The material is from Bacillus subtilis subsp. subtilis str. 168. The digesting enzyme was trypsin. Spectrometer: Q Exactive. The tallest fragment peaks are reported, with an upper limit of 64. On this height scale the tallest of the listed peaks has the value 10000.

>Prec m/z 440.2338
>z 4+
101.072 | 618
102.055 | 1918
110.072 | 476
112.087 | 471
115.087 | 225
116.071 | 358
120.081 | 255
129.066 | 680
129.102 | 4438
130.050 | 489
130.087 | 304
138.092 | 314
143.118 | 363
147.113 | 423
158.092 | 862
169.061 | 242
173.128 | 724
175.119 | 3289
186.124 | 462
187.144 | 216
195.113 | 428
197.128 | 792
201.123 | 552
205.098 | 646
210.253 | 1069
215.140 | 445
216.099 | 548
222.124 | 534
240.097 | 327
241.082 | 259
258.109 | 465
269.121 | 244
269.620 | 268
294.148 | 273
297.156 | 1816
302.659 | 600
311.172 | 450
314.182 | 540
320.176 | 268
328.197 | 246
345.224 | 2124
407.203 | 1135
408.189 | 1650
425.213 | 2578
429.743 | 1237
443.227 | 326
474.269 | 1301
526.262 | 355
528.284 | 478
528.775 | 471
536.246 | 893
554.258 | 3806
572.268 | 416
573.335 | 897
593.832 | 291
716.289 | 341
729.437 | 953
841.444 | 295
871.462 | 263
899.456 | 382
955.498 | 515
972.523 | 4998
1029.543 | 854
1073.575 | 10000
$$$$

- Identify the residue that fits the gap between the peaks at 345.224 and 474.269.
  The separation is 129.045, consistent with glutamate (E) at residue mass 129.043.

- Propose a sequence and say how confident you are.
  EGKQEITNERVEGLR (0.99)

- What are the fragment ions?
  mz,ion
101.072,immonium Q
102.055,a1
112.087,immonium R-17
158.092,y1-17
169.061,b2-18
175.119,y1
186.124,int(GK)
187.144,int(IT-28)
197.128,int(IT-18)
215.140,int(IT)
216.099,int(TN)
240.097,int(QE-18)
258.109,int(QE)
297.156,b3-18
314.182,int(GKQ)
328.197,y3-17
345.224,y3
425.213,b4-18
429.743,y7^2+
443.227,b4
474.269,y4
528.284,y9-18^2+
528.775,y9-17^2+
554.258,b5-18
572.268,b5
573.335,y5
593.832,y10^2+
729.437,y6
841.444,y7-17
955.498,y8-17
972.523,y8
1073.575,y9

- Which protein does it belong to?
  Uncharacterized oxidoreductase DltE (dltE, P39577), residues 219 to 233.

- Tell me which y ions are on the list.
  y1, y3, y4, y5, y6, y7, y8, y9 and y10.

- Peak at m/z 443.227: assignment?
  Peak m/z 443.227 -> b4: the first 4 residues (EGKQ), charge 1+.